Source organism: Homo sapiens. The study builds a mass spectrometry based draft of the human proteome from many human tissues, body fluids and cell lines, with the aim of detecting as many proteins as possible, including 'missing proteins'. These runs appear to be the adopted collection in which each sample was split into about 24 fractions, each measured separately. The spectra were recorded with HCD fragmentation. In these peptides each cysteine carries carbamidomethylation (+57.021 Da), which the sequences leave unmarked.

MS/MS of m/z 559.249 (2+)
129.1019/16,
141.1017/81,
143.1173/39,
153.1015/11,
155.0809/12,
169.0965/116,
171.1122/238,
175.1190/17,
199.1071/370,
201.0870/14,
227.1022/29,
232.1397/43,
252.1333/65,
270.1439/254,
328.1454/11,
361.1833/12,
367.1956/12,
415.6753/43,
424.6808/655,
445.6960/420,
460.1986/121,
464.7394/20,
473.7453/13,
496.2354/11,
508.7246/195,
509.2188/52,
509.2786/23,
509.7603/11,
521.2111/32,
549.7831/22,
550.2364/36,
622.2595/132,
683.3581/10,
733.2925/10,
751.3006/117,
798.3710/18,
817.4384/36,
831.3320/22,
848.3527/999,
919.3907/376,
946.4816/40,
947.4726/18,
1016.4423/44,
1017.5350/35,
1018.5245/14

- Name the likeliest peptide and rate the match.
  TPAPETCEGR
Confidence in the match: high
Other candidates: n/a

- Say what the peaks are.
    141.10 int(PA-CO)
  169.10 int(PA)
  171.11 a2+
  175.12 y1+
  199.11 b2+
  227.10 int(PE)
  232.14 y2+
  252.13 b3-H2O+
  270.14 b3+
  361.18 y3+
  367.20 b4+
  415.68 y7-H2O++
  424.68 y7++
  460.20 y8++
  496.24 b5+
  508.72 y9++
  521.21 y4+
  622.26 y5+
  733.29 y6-H2O+
  751.30 y6+
  831.33 y7-NH3+
  848.35 y7+
  919.39 y8+
  1016.44 y9+

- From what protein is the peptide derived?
  Sialomucin core protein 24 (CD164, Q04900), residues 55 to 64.